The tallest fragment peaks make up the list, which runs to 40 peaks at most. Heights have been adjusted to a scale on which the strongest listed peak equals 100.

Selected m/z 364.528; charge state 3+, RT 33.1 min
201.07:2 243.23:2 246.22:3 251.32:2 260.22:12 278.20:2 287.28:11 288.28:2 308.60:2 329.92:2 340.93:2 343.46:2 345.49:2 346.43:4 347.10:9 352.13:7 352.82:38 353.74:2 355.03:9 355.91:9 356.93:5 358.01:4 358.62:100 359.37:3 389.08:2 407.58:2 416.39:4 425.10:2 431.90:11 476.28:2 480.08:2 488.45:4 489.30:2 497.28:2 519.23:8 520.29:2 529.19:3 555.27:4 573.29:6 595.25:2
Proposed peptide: NKFEPSELK (strong)
Elemental formula: C49H78N12O16
Calculated mass: 1090.5659 Da
Cleavages seen: 2 of 8
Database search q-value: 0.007
Measured neutral mass: 1090.562 Da
Order not fixed by the main ion series: N1-E4, S6-K9
Marked peaks: y5 = 573.29; y5²⁺ = 287.28; b4 = 519.23; b5²⁺ = 308.60; y2 or b4²⁺ = 260.22; precursor-H2O³⁺ = 358.62; b4 M+1 = 520.29

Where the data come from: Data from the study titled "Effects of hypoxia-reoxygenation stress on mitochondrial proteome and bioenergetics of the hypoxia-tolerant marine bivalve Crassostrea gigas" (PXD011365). The biological source of the sample is Magallana gigas. The sample: material: gill mitochondria; extract: phosphoprotein-enriched mitochondrial proteins. Proteins were cut into peptides with trypsin. Tandem mass spectra were obtained by CID. Fragment masses are of low resolution, good to about 0.5 m/z.